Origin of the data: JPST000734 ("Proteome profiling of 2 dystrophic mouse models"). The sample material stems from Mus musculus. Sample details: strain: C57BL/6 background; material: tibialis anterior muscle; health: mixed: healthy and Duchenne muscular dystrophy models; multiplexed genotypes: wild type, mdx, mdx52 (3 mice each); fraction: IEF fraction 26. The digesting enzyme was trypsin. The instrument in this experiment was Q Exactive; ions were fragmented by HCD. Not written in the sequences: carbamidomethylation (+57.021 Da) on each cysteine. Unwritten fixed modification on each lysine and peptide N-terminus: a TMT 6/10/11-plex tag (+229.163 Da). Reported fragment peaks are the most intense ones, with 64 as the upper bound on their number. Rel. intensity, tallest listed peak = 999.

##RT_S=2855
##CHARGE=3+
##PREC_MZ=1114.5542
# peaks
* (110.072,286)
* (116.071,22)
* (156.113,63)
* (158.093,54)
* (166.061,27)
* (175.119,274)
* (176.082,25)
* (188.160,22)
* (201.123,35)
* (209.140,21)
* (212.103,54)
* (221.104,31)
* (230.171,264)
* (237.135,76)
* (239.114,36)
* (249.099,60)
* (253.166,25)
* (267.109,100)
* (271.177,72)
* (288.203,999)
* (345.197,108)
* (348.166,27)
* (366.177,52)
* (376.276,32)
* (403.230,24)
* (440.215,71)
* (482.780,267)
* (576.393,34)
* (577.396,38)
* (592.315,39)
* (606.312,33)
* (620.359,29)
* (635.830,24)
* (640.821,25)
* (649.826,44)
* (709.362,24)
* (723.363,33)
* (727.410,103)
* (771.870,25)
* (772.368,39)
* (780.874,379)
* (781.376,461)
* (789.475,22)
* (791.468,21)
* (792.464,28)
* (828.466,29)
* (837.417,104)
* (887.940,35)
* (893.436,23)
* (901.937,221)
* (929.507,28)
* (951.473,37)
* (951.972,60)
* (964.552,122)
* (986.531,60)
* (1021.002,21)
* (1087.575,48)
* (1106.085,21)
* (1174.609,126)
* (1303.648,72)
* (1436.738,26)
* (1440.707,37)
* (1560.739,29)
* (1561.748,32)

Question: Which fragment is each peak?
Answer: 175.119: y1+, 288.203: y2+, 403.230: y3+, 727.410: y6+, 828.466: y7+, 929.507: y8+, 986.531: y9+, 1087.575: y10+, 1174.609: y11+, 1303.648: y12+, 1440.707: y13+, 345.197: b1+, 964.552: b4+, 482.780: b4++, 606.312: b6++, 649.826: b7++, 723.363: b8++, 1560.739: b9+, 780.874: b9++, 837.417: b10++, 901.937: b11++, 951.473: b12++, 158.093: y1-NH3+, 271.177: y2-NH3+, 640.821: b7-H2O++, 771.870: b9-H2O++, 772.368: b9-NH3++, 209.140: internal VH-CO, 212.103: internal PN, 237.135: internal VH, 239.114: internal HE-CO, 249.099: internal HE-H2O, 267.109: internal HE, 348.166: internal EVH-H2O, 366.177: internal EVH, 440.215: internal PNID, 620.359: internal KFD, 110.072: immonium H, 230.171: intact tag, 781.376: b9++ 13C, 951.972: b12++ 13C, 1561.748: b9+ 13C

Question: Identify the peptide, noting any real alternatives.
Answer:
* DKFDSCSFDLEVHESTGTTPNIDIR [0.99]

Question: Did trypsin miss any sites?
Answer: Number missed: 1, directly after K2.

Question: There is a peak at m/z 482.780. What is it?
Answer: Assignment for m/z 482.780: b4++, i.e. the first 4 residues (DKFD), charge 2+.